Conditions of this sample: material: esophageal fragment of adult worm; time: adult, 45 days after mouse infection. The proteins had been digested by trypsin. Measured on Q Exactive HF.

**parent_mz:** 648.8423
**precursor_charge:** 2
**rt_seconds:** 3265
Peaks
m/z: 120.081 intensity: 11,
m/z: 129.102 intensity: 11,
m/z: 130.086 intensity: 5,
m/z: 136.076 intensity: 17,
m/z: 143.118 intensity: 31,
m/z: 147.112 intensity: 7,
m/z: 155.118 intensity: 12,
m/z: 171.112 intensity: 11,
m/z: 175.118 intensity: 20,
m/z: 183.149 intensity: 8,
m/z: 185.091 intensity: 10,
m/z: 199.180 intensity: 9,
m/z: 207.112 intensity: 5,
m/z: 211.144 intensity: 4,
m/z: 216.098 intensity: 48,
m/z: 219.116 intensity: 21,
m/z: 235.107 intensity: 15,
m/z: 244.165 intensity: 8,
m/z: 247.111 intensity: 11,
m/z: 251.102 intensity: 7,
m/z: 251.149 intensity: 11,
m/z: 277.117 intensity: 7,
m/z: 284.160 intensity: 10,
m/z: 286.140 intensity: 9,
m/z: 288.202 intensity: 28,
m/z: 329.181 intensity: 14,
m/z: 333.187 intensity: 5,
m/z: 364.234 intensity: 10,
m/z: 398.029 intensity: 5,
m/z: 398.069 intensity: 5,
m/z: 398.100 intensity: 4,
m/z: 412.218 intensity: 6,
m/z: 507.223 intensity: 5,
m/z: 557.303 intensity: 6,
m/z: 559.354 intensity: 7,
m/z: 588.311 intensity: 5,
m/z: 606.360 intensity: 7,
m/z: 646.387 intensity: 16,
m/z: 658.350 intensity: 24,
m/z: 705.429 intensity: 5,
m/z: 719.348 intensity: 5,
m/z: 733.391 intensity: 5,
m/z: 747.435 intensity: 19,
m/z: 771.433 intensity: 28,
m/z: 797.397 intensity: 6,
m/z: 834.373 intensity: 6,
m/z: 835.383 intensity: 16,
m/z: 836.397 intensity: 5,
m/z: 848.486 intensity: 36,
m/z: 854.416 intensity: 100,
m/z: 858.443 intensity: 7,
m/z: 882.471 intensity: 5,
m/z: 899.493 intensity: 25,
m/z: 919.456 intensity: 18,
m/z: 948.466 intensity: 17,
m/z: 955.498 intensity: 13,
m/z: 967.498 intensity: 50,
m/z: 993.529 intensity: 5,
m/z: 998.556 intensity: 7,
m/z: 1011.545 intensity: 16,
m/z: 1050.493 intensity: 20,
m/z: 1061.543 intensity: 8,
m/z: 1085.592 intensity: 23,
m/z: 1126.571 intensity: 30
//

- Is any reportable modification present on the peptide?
  No reportable modification.

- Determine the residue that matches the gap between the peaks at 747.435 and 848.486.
  The gap equals 101.051 and corresponds to threonine (T), which has a residue mass of 101.048.

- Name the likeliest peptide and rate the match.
  GIDYTTSILGTR (99%)

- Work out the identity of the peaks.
  136.076 [imm(Y)]; 143.118 [a2]; 171.112 [b2]; 175.118 [y1]; 286.140 [b3]; 333.187 [y3]; 559.354 [y5]; 646.387 [y6]; 747.435 [y7]; 848.486 [y8]; 993.529 [y9-H2O]; 1011.545 [y9]; 1126.571 [y10]
Probably co-isolated: LHIIEVGQPPAGNQPFPK, 3+, precursor 648.02. Ions: 147.112 [y1]; 244.165 [y2]; 251.149 [b2]; 364.234 [b3]; 606.360 [b5]; 705.429 [b6]; 858.443 [y8]; 955.498 [y9]